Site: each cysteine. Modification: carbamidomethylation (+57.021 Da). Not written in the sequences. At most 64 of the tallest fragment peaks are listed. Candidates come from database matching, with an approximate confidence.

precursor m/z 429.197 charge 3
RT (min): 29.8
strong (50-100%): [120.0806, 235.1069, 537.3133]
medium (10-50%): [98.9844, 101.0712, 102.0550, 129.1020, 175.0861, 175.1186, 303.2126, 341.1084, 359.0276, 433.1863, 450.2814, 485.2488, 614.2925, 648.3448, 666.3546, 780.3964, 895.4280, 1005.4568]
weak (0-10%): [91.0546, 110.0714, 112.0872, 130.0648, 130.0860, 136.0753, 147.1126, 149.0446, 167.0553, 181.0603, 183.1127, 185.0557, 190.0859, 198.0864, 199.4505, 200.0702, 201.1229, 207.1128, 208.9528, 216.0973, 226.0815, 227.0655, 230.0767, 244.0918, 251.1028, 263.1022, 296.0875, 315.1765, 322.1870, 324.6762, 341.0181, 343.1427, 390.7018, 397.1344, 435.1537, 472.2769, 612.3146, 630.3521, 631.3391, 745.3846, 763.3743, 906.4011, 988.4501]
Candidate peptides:
  DFQDNESFKR, probability 99%
Modifications: none; Formula: C55H80N16O20; Intensity explained: 58%; Backbone bonds with an ion: 8 of 9; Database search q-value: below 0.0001; Protein match: Tetraspanin (G4VS95); Location: 180-189; Protein's organism: Schistosoma mansoni; Precursor neutral mass: 1284.569 Da
Fragment annotation:
101.0712 → immonium Q
102.0550 → immonium E
112.0872 → immonium R-17
120.0806 → immonium F
175.1186 → y1
216.0973 → internal QD-28
230.0767 → internal DN
235.1069 → a2
244.0918 → internal QD
263.1022 → b2
303.2126 → y2
324.6762 → y5-18^2+
390.7018 → y6^2+
450.2814 → y3
537.3133 → y4
648.3448 → y5-18
666.3546 → y5
763.3743 → y6-17
780.3964 → y6
895.4280 → y7

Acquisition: The material is from Schistosoma mansoni. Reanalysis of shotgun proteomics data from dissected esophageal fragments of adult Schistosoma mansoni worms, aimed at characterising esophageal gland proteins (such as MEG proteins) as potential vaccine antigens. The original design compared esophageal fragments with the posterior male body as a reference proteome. The sample: material: esophageal fragment of adult worm; time: adult, 45 days after mouse infection. Digestion protease: trypsin. Instrument used: Q Exactive HF.